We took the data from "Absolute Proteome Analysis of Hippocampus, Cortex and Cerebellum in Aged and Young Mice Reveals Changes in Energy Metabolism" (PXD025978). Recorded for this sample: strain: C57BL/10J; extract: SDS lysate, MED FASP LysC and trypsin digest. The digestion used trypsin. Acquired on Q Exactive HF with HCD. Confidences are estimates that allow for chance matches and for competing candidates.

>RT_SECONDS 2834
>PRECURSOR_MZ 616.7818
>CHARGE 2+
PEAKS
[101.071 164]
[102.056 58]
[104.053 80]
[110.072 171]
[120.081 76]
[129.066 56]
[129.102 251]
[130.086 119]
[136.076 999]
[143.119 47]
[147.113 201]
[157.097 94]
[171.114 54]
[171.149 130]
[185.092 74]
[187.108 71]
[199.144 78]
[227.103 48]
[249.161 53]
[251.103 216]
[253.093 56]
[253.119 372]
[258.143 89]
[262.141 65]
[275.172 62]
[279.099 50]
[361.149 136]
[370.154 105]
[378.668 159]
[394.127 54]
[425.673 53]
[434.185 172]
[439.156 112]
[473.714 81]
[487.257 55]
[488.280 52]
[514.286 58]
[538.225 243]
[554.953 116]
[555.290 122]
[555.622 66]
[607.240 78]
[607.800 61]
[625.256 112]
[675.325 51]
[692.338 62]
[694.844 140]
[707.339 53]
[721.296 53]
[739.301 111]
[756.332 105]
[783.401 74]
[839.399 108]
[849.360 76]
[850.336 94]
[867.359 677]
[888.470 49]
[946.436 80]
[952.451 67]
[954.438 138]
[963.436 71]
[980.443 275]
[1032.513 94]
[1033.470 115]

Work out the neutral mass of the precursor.
1231.549 Da, which is the difference m/z − 1.00728 multiplied by 2.

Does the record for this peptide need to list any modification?
Nope.

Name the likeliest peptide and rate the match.
DHADVSNQLYA
How sure: very high

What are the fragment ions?
253.119  y2
253.093  b2
439.156  b4
538.225  b5
625.256  b6
739.301  b7
370.154  b7^2
867.359  b8
434.185  b8^2
980.443  b9
963.436  y9-17
721.296  b7-18
361.149  b7-18^2
850.336  b8-17
425.673  b8-17^2
952.451  a9
187.108  int. VS
101.071  immonium Q
110.072  immonium H
136.076  immonium Y

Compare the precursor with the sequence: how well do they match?
Calculation gives m/z 616.7807, hence an error of +1.7 ppm.

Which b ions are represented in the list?
b2, b4, b5, b6, b7, b8 and b9.

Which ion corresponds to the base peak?
At m/z 136.076: immonium Y, corresponding to the immonium ion of tyrosine.

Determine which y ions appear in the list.
y2.